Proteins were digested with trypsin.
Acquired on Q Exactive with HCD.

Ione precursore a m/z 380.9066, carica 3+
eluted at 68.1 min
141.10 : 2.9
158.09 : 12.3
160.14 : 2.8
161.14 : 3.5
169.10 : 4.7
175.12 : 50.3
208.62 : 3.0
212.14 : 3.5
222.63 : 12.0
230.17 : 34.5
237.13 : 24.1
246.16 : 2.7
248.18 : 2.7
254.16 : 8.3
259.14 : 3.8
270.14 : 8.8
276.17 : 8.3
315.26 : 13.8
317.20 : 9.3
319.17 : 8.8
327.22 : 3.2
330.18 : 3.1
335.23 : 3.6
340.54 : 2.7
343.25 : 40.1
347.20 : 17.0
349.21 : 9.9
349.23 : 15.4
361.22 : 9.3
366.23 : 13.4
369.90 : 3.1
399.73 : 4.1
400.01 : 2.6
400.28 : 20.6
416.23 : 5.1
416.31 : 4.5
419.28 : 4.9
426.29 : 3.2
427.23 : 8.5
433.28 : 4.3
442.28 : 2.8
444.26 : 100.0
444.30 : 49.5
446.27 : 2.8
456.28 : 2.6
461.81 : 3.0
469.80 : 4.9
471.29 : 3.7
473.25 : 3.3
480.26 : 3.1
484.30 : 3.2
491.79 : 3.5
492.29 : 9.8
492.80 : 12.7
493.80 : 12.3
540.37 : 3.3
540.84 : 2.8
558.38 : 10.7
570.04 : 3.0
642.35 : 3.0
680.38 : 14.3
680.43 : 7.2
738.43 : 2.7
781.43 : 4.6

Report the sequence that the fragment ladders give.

The precursor m/z of 380.9066 at charge 3+ translates to a neutral mass of 1139.698 Da.

y ions in order from the C-terminus, measured from water plus a proton (19.018):
y1 175.12: +156.10 = R
y2 276.17: +101.05 = T
y3 347.20: +71.03 = A
y4 444.26: +97.06 = P
Beyond the last y ion, up to the whole peptide (MH+): 696.45 = residues left unassigned

Starting from a proton (1.007), the b series reads from the N-terminus:
b1 343.25: +342.24 = L/I with the terminal +229.16
b2 444.30: +101.05 = T

Between the cleavages of b 444.30 and y 444.26, by the precursor mass: 253.15 = a gap (could be P + R, in either order)

Sequence with mass gaps: [+229.1629]-LT[253.15 Da]PATR. L is written for L/I.

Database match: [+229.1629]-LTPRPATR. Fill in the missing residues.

253.15 Da is PR, whose residues add up to 253.154.
Whole peptide: calculated 1139.698 Da, measured 1139.698.

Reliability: very high
Fragment ions:
  444.26 y4
  175.12 y1
  444.30 b2
  343.25 b1
  230.17 whole tag
  347.20 y3
  349.23 b4 2+
  680.38 y6-NH3
  315.26 a1
  158.09 y1-NH3
  222.63 y4 2+
  349.21 y6 2+
  270.14 int PAT
  427.23 y4-NH3
  276.17 y2
  254.16 int PR
  680.43 b4-NH3
  169.10 int PA
  781.43 y7-NH3
  416.31 a2
  433.28 b6 2+
  399.73 y7 2+
  259.14 y2-NH3
  426.29 b2-H2O
  330.18 y3-NH3
  141.10 int PA-CO